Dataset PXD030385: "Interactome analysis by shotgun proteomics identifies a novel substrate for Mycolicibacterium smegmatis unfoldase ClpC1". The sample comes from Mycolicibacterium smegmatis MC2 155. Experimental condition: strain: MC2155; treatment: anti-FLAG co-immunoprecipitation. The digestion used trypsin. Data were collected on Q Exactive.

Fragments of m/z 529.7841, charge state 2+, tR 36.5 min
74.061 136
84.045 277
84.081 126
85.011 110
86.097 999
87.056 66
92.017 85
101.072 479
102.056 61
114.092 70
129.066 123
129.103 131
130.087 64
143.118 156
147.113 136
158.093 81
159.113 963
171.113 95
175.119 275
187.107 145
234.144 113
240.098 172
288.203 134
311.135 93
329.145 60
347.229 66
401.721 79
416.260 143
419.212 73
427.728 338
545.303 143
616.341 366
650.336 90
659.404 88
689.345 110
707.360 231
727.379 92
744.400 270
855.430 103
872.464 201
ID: SVQQAEQIR, 99%
Elemental formula: C43H75N15O16 | Theoretical neutral mass: 1057.5516 Da | Share of listed intensity explained: 69% | Source protein: Trigger factor (tig, A0R199) | Protein positions: 275-283 | Precursor neutral mass: 1057.554 Da
Assigned peaks: 86.097: imm L/I, 159.113: a2, 101.072: imm Q, 616.341: y5, 427.728: y7-H2O++, 84.045: imm E-H2O, 175.119: y1, 744.400: y6, 872.464: y7, 187.107: b2, 416.260: y3, 545.303: y4, 288.203: y2, 855.430: y7-NH3, 311.135: internal-QAE-H2O, 727.379: y6-NH3, 158.093: y1-NH3, 102.056: imm E, 329.145: internal-QAE